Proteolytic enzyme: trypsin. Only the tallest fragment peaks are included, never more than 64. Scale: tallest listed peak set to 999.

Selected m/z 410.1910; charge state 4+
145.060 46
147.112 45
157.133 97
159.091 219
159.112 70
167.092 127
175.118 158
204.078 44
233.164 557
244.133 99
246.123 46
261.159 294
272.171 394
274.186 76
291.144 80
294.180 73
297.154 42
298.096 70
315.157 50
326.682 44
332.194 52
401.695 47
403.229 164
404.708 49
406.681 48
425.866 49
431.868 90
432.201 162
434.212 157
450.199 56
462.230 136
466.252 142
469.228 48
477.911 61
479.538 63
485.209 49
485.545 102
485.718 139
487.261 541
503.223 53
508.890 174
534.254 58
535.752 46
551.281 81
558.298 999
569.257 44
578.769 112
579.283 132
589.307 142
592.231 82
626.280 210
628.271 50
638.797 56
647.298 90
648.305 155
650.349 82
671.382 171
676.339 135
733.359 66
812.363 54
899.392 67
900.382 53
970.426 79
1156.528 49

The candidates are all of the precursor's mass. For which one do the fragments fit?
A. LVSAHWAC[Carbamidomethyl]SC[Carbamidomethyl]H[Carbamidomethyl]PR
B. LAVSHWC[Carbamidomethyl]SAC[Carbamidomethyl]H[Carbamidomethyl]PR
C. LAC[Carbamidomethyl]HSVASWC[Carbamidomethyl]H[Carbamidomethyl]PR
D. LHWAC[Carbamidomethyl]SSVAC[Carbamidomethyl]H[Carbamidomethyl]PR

C. Matched b and y fragment ions: 5 for A, 6 for B, 16 for C and 5 for D.

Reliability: 0.90
Fragment matches:
y2+	272.171
imm(W)	159.091
y4+	626.280
y12+++	508.890
y1+	175.118
y3+	466.252
y7++	485.718
y9++	578.769
a2+	157.133
y10+++	431.868
y10++	647.298
y7+	970.426
y6+	899.392
y6++	450.199
y5+	812.363
y9+	1156.528
y11+++	485.209
y5++	406.681